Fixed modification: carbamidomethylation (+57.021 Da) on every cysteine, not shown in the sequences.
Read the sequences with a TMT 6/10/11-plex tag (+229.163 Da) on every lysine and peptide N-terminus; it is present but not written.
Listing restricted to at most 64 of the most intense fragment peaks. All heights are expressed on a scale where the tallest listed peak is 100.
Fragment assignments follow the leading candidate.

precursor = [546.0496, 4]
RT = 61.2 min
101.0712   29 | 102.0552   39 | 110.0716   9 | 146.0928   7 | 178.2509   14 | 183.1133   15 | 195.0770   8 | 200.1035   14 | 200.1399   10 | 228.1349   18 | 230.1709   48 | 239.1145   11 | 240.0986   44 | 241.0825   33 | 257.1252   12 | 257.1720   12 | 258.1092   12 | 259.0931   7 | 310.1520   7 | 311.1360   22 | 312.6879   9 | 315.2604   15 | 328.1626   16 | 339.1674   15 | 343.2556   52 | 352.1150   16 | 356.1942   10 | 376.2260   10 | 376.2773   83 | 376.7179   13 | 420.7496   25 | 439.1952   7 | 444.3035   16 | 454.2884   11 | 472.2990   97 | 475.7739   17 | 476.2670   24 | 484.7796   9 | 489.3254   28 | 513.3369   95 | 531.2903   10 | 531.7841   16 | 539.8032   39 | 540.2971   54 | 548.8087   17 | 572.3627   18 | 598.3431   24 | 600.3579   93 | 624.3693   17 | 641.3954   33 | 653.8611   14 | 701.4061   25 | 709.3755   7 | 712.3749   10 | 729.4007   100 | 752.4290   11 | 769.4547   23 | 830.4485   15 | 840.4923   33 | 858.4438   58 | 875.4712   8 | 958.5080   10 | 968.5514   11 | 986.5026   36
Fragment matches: 729.4007 b4, 472.2990 b2, 513.3369 y2, 600.3579 b3, 376.2773 y1, 858.4438 b5, 540.2971 y7-NH3^2+, 343.2556 b1, 230.1709 intact tag, 240.0986 internal EQ-H2O, 102.0552 imm E, 986.5026 b6, 241.0825 internal EE-H2O, 840.4923 y5, 641.3954 y3, 101.0712 imm Q, 420.7496 y5^2+, 701.4061 a4, 476.2670 y6-NH3^2+, 598.3431 y8^2+, 769.4547 y4, 572.3627 a3, 228.1349 internal QV, 624.3693 y3-NH3, 548.8087 y7^2+, 444.3035 a2, 328.1626 internal QQA, 830.4485 a5, 315.2604 a1, 653.8611 y9-NH3^2+, 200.1035 internal QA, 376.7179 y4-NH3^2+, 257.1720 y2^2+, 257.1252 internal QQ, 258.1092 internal EQ, 752.4290 y4-NH3, 968.5514 y6, 454.2884 b2-H2O, 200.1399 internal QV-CO, 356.1942 internal QVQ, 958.5080 a6, 712.3749 b4-NH3, 484.7796 y6^2+, 312.6879 y3-NH3^2+, 110.0716 imm H, 259.0931 internal EE
Peptide matches:
* LEQEEQVQQAQQHK, 0.99
Mods: only the fixed ones; Elemental formula: C87[13C]8H155N25[15N]2O31; Error: +4.6 ppm; Matched intensity: 84%; Protein's organism: Desulfitobacterium hafniense; Order not shown by the fragments: none

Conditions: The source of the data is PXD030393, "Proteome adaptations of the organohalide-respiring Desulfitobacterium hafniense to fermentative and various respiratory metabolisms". Organism: Desulfitobacterium hafniense DCB-2. Proteins were digested with trypsin. Instrument: Orbitrap Fusion Lumos (fragmentation by HCD).